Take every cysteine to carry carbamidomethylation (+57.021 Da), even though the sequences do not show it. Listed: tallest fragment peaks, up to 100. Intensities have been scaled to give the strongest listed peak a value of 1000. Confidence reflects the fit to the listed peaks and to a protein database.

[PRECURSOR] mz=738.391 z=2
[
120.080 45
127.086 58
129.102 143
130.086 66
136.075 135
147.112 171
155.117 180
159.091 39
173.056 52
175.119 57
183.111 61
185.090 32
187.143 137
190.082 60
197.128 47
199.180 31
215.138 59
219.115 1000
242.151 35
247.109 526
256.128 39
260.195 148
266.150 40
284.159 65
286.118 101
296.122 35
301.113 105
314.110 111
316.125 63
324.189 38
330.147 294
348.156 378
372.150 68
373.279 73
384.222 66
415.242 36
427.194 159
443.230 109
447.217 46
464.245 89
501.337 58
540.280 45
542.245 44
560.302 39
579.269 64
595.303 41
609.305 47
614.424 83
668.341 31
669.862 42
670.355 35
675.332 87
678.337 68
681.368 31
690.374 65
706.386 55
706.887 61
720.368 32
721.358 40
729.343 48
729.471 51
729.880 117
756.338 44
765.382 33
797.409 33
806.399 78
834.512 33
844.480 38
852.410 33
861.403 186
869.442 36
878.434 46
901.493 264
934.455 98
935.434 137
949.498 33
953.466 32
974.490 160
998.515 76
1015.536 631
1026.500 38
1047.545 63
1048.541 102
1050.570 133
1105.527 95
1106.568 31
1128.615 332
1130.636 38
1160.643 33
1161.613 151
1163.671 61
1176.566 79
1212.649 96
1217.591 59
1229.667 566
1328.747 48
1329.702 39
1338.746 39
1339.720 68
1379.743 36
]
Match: M(ox)VTINGDDLQLLK
Match confidence: 0.99
Explained intensity: 56%
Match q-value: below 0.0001
From protein: K Homology domain-containing protein (imph-1, K8FE02)
Protein positions: 665-677
Neutral mass: 1474.767 Da
Residues whose order the peaks leave open: none
Explained peaks:
147.112  y1
260.195  y2
373.279  y3
501.337  y4
614.424  y5
844.480  y7
901.493  y8
1015.536  y9
1128.615  y10
1229.667  y11
1328.747  y12
247.109  b2
348.156  b3
129.102  y1-H2O
130.086  y1-NH3
998.515  y9-NH3
1212.649  y11-NH3
183.111  b2-CH4SO
284.159  b3-CH4SO
330.147  b3-H2O
443.230  b4-H2O
219.115  a2
706.386  parent-CH4SO^2
729.880  parent-NH3^2
173.056  int(GD)
187.143  int(TI-CO)
197.128  int(TI-H2O)
215.138  int(TI)
706.887  parent-CH4SO^2 13C

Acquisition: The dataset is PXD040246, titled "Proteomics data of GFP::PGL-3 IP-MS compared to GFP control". Taxonomy: Caenorhabditis elegans. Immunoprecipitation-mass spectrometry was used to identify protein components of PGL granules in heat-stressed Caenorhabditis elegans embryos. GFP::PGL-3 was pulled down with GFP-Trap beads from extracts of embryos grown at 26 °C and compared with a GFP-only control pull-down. The sample: material: embryos; treatment: heat stress (26 °C); extract: GFP-Trap immunoprecipitation. Digestion was done with trypsin. Measured on Orbitrap Exploris 480 (HCD).